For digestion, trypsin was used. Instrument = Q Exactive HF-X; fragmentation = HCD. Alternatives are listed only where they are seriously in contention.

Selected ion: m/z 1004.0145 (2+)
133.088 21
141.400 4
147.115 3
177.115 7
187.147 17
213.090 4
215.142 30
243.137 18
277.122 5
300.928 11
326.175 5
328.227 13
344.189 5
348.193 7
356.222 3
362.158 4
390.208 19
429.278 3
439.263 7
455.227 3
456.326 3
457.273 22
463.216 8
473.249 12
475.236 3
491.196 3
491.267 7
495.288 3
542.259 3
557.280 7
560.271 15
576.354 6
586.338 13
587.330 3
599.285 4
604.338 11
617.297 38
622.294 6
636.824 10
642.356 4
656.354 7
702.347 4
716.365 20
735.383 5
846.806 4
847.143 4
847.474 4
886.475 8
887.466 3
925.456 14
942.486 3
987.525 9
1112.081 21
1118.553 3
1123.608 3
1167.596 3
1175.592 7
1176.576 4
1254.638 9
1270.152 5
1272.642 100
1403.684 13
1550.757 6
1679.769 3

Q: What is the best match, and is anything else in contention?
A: TIIEFMPGMTGIVGPN[Deamidated]GSGK
Confidence in the match: high
Other possibilities: nothing close

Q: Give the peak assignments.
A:
y1 +K 147.115
y4 +GSG 348.193
y5 +N[Deamidated] 463.216
y6 +P 560.271
y7 +G 617.297
y8 +V 716.365
y10 +GI 886.475
y11 +T 987.525
y12 +M 1118.553
y13 +G 1175.592
y14 +P 1272.642
y14^2 636.824
y15 +M 1403.684
y15^2 702.347
y16 +F 1550.757
b2 +TI 215.142
b3 +I 328.227
b4 +E 457.273
b5 +F 604.338
b6 +M 735.383
y6-H2O 542.259
y7-H2O 599.285
y14-H2O 1254.638
b4-H2O 439.263
b5-H2O 586.338
a2 187.147
a4 429.278
internal PN[Deamidated] 213.090
internal IE 243.137
internal EF 277.122
internal IIE 356.222
internal IEF 390.208
internal PGMTGI 557.280

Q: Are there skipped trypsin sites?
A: The peptide contains none.

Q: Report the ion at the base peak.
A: m/z 1272.642 is labelled y14, which refers to the last 14 residues (PGMTGIVGPNGSGK), charge 1+.

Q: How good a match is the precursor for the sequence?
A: m/z (calc) = 1003.9999; error = +14.5 ppm.

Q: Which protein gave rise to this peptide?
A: Chromosome partition protein Smc (smc, A0AB35FXT8, Leuconostoc gelidum), residues 18 to 37; it is shared, with other genes numbering 1.